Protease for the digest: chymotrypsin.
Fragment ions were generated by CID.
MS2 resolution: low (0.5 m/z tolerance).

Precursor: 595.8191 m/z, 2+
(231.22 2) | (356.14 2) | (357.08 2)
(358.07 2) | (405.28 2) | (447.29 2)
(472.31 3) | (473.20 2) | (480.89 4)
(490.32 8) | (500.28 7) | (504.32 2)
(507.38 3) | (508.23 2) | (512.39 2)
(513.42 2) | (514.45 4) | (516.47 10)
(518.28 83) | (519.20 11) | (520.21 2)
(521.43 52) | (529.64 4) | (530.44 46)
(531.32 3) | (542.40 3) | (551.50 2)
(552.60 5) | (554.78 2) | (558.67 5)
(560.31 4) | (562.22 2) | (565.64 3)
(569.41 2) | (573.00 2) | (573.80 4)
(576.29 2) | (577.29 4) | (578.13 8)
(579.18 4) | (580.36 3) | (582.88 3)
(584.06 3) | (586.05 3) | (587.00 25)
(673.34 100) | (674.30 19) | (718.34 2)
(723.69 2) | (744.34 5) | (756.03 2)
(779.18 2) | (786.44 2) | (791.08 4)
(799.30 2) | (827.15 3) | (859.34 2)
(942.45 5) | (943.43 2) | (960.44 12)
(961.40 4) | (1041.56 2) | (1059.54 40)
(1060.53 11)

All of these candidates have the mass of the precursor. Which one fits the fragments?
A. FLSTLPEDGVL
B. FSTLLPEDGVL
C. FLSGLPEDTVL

C (FLSGLPEDTVL). The b and y ion matches total 4 for A, 4 for B and 11 for C.

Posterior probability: 0.99
Matched peaks: 447.29 is y4 | 673.34 is y6 | 405.28 is b4 | 518.28 is b5 | 744.34 is b7 | 960.44 is b9 | 1059.54 is b10 | 500.28 is b5-H2O | 942.45 is b9-H2O | 1041.56 is b10-H2O | 490.32 is a5 | 587.00 is precursor-H2O++ | 519.20 is b5 M+1 | 674.30 is y6 M+1 | 943.43 is b9-H2O M+1 | 961.40 is b9 M+1 | 1060.53 is b10 M+1